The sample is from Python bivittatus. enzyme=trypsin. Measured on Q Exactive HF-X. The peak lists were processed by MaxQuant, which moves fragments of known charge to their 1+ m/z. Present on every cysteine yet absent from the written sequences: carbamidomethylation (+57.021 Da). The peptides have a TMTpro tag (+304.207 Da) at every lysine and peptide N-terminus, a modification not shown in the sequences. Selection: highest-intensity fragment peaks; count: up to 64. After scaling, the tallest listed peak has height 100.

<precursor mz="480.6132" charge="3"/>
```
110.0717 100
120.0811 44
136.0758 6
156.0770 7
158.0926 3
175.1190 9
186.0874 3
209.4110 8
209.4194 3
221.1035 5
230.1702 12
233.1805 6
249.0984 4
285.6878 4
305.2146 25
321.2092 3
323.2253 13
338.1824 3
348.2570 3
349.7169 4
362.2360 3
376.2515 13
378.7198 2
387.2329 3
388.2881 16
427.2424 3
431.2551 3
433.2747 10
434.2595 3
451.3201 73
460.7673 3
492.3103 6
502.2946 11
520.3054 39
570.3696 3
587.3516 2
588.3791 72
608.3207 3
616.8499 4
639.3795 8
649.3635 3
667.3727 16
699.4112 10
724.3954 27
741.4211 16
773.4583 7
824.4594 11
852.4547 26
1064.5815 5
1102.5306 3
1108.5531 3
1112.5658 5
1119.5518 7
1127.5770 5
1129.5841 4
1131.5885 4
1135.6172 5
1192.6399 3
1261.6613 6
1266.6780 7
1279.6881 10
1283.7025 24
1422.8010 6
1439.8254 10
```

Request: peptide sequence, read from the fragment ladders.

Precursor m/z 480.6132, charge 3+, neutral mass 1438.818 Da.

From a start of water plus a proton (19.018), the y ions read from the C-terminal end:
y1 451.3201: +432.3023 = K(+304.21)
y2 588.3791: +137.0590 = H
y4 773.4583: +185.0792 = tentatively A + N, or G + Q, order unknown
y? 1064.5815: +291.1232 = tentatively Q + Y, order unknown
Beyond the last y ion, up to the whole peptide (MH+): 375.24 = A with the terminal +304.21

The b-ion series, read from the N-terminus, with a start of 1.007 (one proton):
b1 376.2515: +375.2442 = A with the terminal +304.21
b2 433.2747: +57.0232 = G
b3 520.3054: +87.0307 = S
b4 667.3727: +147.0673 = F
b5 724.3954: +57.0227 = G
b6 852.4547: +128.0593 = Q
Final b -> MH+ less water: 569.36 = tentatively H + K(+304.21), order unknown

Peptide: AGSFGQHK | calculated mass: 1438.818 Da.

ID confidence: firm, 99%
Annotation:
y1: 451.32
y2: 588.38
y4: 773.46
y4^2: 387.23
y5^2: 460.77
y7: 1064.58
b1: 376.25
b2: 433.27
b3: 520.31
b4: 667.37
b5: 724.40
b6: 852.45
y2-H2O: 570.37
y3-NH3: 699.41
y4-NH3^2: 378.72
b3-H2O: 502.29
b4-H2O: 649.36
a1: 348.26
a3: 492.31
a4: 639.38
a6: 824.46
prec: 1439.83
internal GQ-CO: 158.09
internal GQ: 186.09
Imm-H: 110.07
Imm-F: 120.08
intact tag: 305.21